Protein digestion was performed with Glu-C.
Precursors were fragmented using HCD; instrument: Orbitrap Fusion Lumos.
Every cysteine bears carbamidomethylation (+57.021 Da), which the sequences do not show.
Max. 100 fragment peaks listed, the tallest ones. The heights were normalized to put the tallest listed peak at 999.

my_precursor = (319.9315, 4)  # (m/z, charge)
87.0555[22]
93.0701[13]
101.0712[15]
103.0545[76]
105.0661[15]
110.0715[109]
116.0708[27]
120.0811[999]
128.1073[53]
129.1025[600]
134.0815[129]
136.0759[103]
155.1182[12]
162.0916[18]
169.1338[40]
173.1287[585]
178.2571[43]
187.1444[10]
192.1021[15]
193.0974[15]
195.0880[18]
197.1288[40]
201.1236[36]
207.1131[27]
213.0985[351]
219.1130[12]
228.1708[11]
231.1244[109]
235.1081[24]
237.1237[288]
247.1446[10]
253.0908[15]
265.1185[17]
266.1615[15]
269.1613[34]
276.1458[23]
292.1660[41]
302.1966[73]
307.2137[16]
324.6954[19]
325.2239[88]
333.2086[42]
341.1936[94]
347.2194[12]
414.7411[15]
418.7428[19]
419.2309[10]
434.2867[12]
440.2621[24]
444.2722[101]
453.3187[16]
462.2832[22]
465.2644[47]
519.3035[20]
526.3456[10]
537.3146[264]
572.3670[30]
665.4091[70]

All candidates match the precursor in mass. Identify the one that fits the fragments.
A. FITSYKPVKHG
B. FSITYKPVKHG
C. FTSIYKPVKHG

Option B: FSITYKPVKHG. Tally of matched b and y ions: 9 for A, 11 for B and 9 for C.

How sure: 99%
Annotated peaks:
mz,ion
213.10,y_2
341.19,y_3
440.26,y_4
537.31,y_5
269.16,y_5++
665.41,y_6
333.21,y_6++
414.74,y_7++
465.26,y_8++
235.11,b_2
419.23,b_7++
195.09,y_2-H2O
324.70,y_6-NH3++
207.11,a_2
169.13,int(PV-CO)
173.13,int(SI-CO)
197.13,int(PV)
201.12,int(SI)
228.17,int(VK)
237.12,int(TY-CO)
265.12,int(TY)
266.16,int(KH)
292.17,int(YK)
325.22,int(KPV)
453.32,int(KPVK)
462.28,int(PVKH)
110.07,Imm-H
120.08,Imm-F
136.08,Imm-Y